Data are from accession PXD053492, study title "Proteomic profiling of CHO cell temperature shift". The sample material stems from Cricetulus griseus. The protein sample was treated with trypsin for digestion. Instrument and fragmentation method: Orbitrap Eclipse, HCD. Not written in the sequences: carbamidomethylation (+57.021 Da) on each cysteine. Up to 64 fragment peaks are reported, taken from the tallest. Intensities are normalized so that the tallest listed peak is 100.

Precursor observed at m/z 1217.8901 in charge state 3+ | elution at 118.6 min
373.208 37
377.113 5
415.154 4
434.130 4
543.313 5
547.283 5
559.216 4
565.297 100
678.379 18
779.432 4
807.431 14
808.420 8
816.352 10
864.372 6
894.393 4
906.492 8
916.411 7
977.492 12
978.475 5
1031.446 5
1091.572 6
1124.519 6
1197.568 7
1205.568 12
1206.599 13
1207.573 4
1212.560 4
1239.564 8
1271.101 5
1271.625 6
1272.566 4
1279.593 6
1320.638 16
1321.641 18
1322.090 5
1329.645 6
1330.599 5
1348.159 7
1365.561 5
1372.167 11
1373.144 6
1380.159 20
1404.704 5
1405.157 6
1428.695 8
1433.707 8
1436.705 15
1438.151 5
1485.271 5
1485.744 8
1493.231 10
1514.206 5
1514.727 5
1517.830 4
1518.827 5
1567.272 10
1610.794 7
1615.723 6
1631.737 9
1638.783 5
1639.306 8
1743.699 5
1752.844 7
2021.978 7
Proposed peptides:
* VEKDYNDLFDGDDTNSAGDFLNDNAVEIPSFSK: probable
Molecular formula: C158H231N39O61; Monoisotopic mass: 3650.6173 Da; Precursor mass error: +8.5 ppm; Backbone bonds with an ion: 12 of 32; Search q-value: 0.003; Order not shown by the fragments: V1-D7, L8-F9, G11-A17, G18-F20, N24-A25, P29-K33
Identified fragments: 415.15 (internal NDNA), 547.28 (y5-H2O+), 565.30 (y5+), 678.38 (y6+), 807.43 (y7+), 864.37 (b7+), 906.49 (y8+), 1091.57 (y10+), 1124.52 (b9+), 1206.60 (y11+), 1239.56 (b10+), 1320.64 (y12+), 1321.64 (y12+ 13C), 1433.71 (y13+), 1752.84 (y16+)